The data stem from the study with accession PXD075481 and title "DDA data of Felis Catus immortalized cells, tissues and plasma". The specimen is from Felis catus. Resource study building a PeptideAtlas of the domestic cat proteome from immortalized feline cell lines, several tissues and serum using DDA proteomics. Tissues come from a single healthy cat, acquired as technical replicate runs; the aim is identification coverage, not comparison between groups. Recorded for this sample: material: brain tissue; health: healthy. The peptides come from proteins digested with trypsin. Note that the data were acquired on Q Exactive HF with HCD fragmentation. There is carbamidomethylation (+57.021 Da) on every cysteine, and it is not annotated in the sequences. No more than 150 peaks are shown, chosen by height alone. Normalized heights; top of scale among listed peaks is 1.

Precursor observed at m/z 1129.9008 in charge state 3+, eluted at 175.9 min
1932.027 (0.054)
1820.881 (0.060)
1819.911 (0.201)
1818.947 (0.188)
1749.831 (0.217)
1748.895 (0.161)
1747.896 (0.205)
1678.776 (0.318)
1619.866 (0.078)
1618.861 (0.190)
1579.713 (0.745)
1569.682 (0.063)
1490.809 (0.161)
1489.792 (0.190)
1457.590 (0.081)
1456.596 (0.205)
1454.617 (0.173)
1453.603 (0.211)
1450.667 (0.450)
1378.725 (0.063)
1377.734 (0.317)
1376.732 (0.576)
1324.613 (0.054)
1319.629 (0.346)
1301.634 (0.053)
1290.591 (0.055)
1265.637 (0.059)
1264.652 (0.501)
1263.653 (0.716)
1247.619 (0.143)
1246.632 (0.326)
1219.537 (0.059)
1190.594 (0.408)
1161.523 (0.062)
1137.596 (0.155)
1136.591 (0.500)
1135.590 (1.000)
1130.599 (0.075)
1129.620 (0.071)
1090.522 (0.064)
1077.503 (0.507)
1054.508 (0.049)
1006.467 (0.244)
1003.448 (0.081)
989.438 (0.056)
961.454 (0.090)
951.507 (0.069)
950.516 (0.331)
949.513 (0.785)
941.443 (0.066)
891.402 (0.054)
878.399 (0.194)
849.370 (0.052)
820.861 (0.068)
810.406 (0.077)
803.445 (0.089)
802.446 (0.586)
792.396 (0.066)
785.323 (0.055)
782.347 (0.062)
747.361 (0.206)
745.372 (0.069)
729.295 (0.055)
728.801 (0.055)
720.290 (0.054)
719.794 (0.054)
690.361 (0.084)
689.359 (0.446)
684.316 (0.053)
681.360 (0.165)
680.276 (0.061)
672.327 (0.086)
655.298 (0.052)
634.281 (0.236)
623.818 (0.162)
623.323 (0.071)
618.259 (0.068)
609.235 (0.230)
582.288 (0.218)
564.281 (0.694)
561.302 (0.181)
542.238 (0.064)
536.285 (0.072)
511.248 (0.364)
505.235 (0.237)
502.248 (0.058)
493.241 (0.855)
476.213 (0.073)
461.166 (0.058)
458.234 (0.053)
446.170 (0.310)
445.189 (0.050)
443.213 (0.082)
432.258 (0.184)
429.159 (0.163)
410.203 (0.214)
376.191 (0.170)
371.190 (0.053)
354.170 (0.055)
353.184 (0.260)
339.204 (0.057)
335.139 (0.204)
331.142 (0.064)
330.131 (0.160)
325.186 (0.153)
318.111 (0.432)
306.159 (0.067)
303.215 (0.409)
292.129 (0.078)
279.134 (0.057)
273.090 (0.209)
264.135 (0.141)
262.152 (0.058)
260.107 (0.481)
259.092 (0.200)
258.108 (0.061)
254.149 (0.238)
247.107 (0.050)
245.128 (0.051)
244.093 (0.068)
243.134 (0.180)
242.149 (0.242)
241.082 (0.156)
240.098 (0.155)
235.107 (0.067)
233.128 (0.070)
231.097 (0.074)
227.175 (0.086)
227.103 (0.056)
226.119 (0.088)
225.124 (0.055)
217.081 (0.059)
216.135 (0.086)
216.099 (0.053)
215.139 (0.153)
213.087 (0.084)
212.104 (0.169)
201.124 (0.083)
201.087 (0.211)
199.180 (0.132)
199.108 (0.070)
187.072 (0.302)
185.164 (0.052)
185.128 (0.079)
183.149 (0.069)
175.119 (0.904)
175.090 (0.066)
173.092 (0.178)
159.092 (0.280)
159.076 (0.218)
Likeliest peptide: DAMQYASESKDTELAEELLQWFLQEEKR, 90%
PTMs: none
Elemental formula: C148H227N37O52S
Calculated mass: 3386.5977 Da
Share of listed intensity explained: 54%
From protein: Clathrin heavy chain (CLTC, A0ABI7Z5T9)
Location: 1536-1563
Matched peaks:
* 1135.590 = y(8)
* 175.119 = y(1)
* 949.513 = y(7)
* 1263.653 = y(9)
* 802.446 = y(6)
* 1376.732 = y(10)
* 1264.652 = y(9) isotope
* 1136.591 = y(8) isotope
* 260.107 = internal MQ
* 689.359 = y(5)
* 318.111 = b(3)
* 303.215 = y(2)
* 950.516 = y(7) isotope
* 1246.632 = y(20)^2+
* 1377.734 = y(10) isotope
* 446.170 = b(4)
* 187.072 = b(2)
* 159.092 = Imm-W
* 242.149 = internal LQ
* 609.235 = b(5)
* 159.076 = a(2)
* 201.087 = internal AE
* 1456.596 = b(13)
* 1747.896 = y(13)
* 259.092 = internal EE
* 1618.861 = y(12)
* 1818.947 = y(14)
* 432.258 = y(3)
* 561.302 = y(4)
* 243.134 = internal EL
* 173.092 = internal AE-28
* 623.818 = y(9)-17^2+
* 1748.895 = y(13) isotope
* 330.131 = internal AEE
* 241.082 = internal EE-18
* 1137.596 = y(8) 2nd isotope
* 240.098 = internal QE-18
* 215.139 = internal EL-28
* 264.135 = internal QY-28
* 199.180 = internal LL-28
* 803.445 = y(6) isotope
* 227.175 = internal LL
* 216.135 = internal SK
* 672.327 = y(5)-17
* 690.361 = y(5) isotope
* 213.087 = internal TE-18
* 443.213 = internal ELAE
* 1457.590 = b(13) isotope
* 185.128 = internal LA
* 292.129 = internal QY
* 1619.866 = y(12) isotope
* 231.097 = internal TE
* 623.323 = y(9)-18^2+
* 820.861 = b(15)^2+
* 235.107 = internal YA
* 331.142 = internal AMQ
* 1569.682 = b(14)
* 680.276 = b(6)
* 258.108 = internal QE
* 217.081 = internal SE
* 225.124 = internal EL-18
* 728.801 = b(13)^2+
* 719.794 = b(13)-18^2+
* 720.290 = b(13)-18^2+ isotope
* 1932.027 = y(15)